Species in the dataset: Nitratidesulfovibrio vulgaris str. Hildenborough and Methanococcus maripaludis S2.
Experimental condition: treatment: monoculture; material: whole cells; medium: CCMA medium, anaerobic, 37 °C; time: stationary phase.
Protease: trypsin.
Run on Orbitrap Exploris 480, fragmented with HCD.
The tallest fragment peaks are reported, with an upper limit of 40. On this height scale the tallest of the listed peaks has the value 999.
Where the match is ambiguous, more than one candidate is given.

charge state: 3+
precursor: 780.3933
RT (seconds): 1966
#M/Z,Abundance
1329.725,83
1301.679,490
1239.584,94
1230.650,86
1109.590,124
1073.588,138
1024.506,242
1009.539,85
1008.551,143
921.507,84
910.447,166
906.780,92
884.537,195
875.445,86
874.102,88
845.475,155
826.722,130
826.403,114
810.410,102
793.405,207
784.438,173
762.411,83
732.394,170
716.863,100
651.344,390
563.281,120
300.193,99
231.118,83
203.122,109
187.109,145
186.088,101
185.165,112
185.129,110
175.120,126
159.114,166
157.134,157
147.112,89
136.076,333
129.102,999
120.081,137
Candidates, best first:
1. YKDLAEGYDYLSKSDVFLGR 90%
Formula: C107H159N25O34; Monoisotopic mass: 2338.1481 Da; Backbone bonds with an ion: 5 of 19; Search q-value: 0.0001; Observed mass: 2338.158 Da
Matched peaks:
175.12: y1
1008.55: y9
810.41: y14++
910.45: y16++
1024.51: y18++
120.08: F immonium
136.08: Y immonium
Further peaks fit a co-eluting peptide: KMPMDIISLEVER [z=2] - y6 732.39, y7 845.48, y9 1073.59, y11 1301.68